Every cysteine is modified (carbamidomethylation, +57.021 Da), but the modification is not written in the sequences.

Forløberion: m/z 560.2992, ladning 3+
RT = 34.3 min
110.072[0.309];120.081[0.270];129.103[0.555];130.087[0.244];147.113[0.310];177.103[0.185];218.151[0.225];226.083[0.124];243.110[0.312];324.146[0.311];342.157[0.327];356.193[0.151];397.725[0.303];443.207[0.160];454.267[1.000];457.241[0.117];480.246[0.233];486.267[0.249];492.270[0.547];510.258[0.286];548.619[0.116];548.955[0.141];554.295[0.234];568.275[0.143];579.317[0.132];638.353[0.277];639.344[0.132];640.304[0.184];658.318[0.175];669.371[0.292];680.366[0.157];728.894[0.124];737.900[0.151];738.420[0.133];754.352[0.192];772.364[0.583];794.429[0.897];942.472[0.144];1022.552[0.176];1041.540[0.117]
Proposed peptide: GFHTTIDIGVKYAEK, probability 0.99
Modifications: none; Elemental formula: C77H119N19O23; Precursor error: +1.9 ppm; Share of listed intensity explained: 66%; Species: Homo sapiens; Measured neutral mass: 1677.876 Da; Order not shown by the fragments: G1-F2, T5-I6, Y12-E14
Interpreted peaks: 147.113 y1+ | 510.258 y4+ | 638.353 y5+ | 397.725 y7++ | 454.267 y8++ | 1022.552 y9+ | 669.371 y12++ | 737.900 y13++ | 492.270 y13+++ | 342.157 b3+ | 443.207 b4+ | 772.364 b7+ | 942.472 b9+ | 1041.540 b10+ | 129.103 y1-H2O+ | 130.087 y1-NH3+ | 728.894 y13-H2O++ | 324.146 b3-H2O+ | 754.352 b7-H2O+ | 177.103 a2+ | 554.295 parent-H2O+++ | 110.072 immonium H | 120.081 immonium F

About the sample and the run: The sample derives from Homo sapiens. Protease for the digest: trypsin. The fragments were produced by HCD.